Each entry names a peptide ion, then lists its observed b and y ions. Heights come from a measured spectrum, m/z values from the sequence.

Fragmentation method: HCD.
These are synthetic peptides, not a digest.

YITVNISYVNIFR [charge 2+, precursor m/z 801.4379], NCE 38
{175.119, 29%} = y1
{277.155, 46%} = b2
{322.187, 12%} = y2
{378.202, 25%} = b3
{435.271, 6%} = y3
{477.271, 1%} = b4
{549.314, 17%} = y4
{648.383, 14%} = y5
{811.446, 26%} = y6
{898.478, 100%} = y7
{1011.562, 32%} = y8
{1125.605, 82%} = y9
{1224.674, 26%} = y10
{1325.721, 48%} = y11

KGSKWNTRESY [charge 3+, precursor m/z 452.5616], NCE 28
{182.081, 14%} = y1
{186.124, 1%} = b2
{269.113, 5%} = y2
{273.156, 3%} = b3
{294.169, 1%} = b5(2+)
{398.156, 1%} = y3
{401.251, 4%} = b4
{478.217, 2%} = y7(2+)
{479.764, 1%} = b8(2+)
{542.265, 7%} = y8(2+)
{544.286, 3%} = b9(2+)
{554.257, 5%} = y4
{585.781, 9%} = y9(2+)
{587.802, 4%} = b10(2+)
{614.291, 100%} = y10(2+)
{655.305, 14%} = y5
{769.348, 22%} = y6
{955.427, 17%} = y7

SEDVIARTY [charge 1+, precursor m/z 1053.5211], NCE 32
{217.082, 4%} = b2
{283.129, 6%} = y2
{332.109, 42%} = b3
{431.177, 50%} = b4
{439.230, 7%} = y3
{510.267, 7%} = y4
{544.261, 13%} = b5
{615.298, 6%} = b6
{623.351, 5%} = y5
{722.420, 100%} = y6
{771.400, 29%} = b7
{837.446, 34%} = y7
{872.447, 13%} = b8

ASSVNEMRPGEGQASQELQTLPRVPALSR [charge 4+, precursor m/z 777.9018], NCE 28
{159.076, 8%} = b2
{175.119, 3%} = y1
{246.108, 5%} = b3
{438.206, 2%} = b8(2+)
{448.277, 3%} = y8(2+)
{459.220, 2%} = b5
{504.819, 2%} = y9(2+)
{555.343, 3%} = y10(2+)
{588.262, 2%} = b6
{619.372, 4%} = y11(2+)
{672.304, 2%} = b13(2+)
{675.914, 11%} = y12(2+)
{707.823, 2%} = b14(2+)
{740.436, 15%} = y13(2+)
{745.401, 10%} = y21(3+)
{797.435, 15%} = y22(3+)
{804.465, 11%} = y14(2+)
{841.115, 36%} = y23(3+)
{847.981, 32%} = y15(2+)
{879.889, 2%} = b17(2+)
{883.500, 22%} = y16(2+)
{884.129, 19%} = y24(3+)
{922.143, 100%} = y25(3+)
{947.529, 2%} = y17(2+)
{949.819, 2%} = b27(3+)
{955.166, 23%} = y26(3+)
{976.040, 6%} = y18(2+)
{978.829, 5%} = b28(3+)
{984.177, 25%} = y27(3+)
{1000.461, 3%} = b19(2+)
{1013.188, 4%} = y28(3+)
{1117.598, 8%} = y21(2+)
{1215.542, 2%} = b12

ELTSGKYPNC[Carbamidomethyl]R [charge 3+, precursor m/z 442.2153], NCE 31
{175.119, 8%} = y1
{225.100, 4%} = y3(2+)
{243.134, 7%} = b2
{273.626, 13%} = y4(2+)
{335.150, 5%} = y2
{355.158, 7%} = y5(2+)
{419.205, 8%} = y6(2+)
{447.716, 33%} = y7(2+)
{449.193, 10%} = y3
{491.232, 46%} = y8(2+)
{541.756, 44%} = y9(2+)
{546.245, 100%} = y4
{598.298, 4%} = y10(2+)
{709.309, 50%} = y5
{894.425, 4%} = y7